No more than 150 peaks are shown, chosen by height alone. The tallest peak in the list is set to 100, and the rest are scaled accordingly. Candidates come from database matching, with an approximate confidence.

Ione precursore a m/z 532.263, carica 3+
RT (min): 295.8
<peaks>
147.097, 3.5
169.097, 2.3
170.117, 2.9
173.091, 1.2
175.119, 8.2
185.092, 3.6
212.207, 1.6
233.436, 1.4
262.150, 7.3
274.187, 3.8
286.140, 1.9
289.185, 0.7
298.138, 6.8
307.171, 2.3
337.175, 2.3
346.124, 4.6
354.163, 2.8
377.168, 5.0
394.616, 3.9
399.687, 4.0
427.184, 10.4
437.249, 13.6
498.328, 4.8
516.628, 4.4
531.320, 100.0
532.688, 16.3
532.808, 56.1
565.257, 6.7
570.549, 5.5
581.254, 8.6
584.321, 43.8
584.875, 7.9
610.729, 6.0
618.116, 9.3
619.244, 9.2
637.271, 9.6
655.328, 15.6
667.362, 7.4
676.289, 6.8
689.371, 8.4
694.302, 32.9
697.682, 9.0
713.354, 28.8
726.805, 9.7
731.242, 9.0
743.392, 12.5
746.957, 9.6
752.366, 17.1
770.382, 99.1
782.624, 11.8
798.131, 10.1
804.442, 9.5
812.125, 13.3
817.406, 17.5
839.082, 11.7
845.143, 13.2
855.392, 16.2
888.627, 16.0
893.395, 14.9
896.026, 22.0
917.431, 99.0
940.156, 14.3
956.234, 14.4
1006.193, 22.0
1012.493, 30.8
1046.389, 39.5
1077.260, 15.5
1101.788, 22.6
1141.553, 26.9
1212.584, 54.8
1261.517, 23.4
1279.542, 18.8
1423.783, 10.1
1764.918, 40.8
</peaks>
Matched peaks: y1 +R 175.119 | y2 +V 274.187 | y3 +Y 437.249 | y4 +F 584.321 | y5 +E 713.354 | y6 +G 770.382 | y8 +EL 1012.493 | y9 +E 1141.553 | y10 +A 1212.584 | y11^2 +P 655.328 | b2 +[+42.0106]-AA 185.092 | b3 +T 286.140 | y6-H2O 752.366 | b6-H2O 565.257 | b7-H2O 694.302 | int. PAE 298.138 | int. PAEE 427.184
Assignment: [+42.0106]-AATPAEELGEFYVR - 99%
Theoretical neutral mass: 1593.7675 Da | Explained intensity: 33% | Bonds covered: 11 of 13 | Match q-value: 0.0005 | Protein: Mago nashi-like protein (LOC112294128, A9SVN1) | Protein's organism: Physcomitrium patens | Precursor neutral mass: 1593.767 Da

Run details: The biological material was derived from Physcomitrium patens. Proteins were proteolysed with trypsin. Instrument of acquisition: LTQ Orbitrap Velos.